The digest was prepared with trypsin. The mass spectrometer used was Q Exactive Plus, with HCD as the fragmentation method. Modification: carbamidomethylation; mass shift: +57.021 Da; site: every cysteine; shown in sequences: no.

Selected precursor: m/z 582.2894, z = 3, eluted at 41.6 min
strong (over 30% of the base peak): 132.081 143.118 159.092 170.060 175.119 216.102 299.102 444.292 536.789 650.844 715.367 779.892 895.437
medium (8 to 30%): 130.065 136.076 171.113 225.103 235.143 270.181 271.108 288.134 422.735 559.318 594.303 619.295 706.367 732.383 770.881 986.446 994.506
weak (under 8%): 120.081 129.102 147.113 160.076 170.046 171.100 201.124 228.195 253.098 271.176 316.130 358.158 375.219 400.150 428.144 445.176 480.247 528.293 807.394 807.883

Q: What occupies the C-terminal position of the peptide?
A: R, arginine.

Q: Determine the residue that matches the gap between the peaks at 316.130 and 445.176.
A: Gap of 129.046 observed, consistent with residue mass 129.043 for glutamate (E).

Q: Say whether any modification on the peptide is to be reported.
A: Yes, modified as follows: deamidation on N10.

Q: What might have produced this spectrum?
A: WEELDLDREN[Deamidated]GVIR, almost certain, 99%

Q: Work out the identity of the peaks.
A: 159.09 Imm-W, 715.37 y12^2+, 444.29 y4, 779.89 y13^2+, 536.79 y9^2+, 650.84 y11^2+, 175.12 y1, 594.30 y10^2+, 770.88 y13-H2O^2+, 422.74 y7^2+, 706.37 y12-H2O^2+, 559.32 y5, 270.18 GVI internal, 288.13 a2, 316.13 b2, 358.16 ELD internal, 271.18 y2-NH3, 480.25 y8^2+, 445.18 b3

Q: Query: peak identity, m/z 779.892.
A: The annotation at m/z 779.892 is y13^2+, which stands for the last 13 residues (EELDLDRENGVIR), charge 2+.

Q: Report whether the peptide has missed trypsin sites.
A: Yes; the enzyme missed 1, after R8.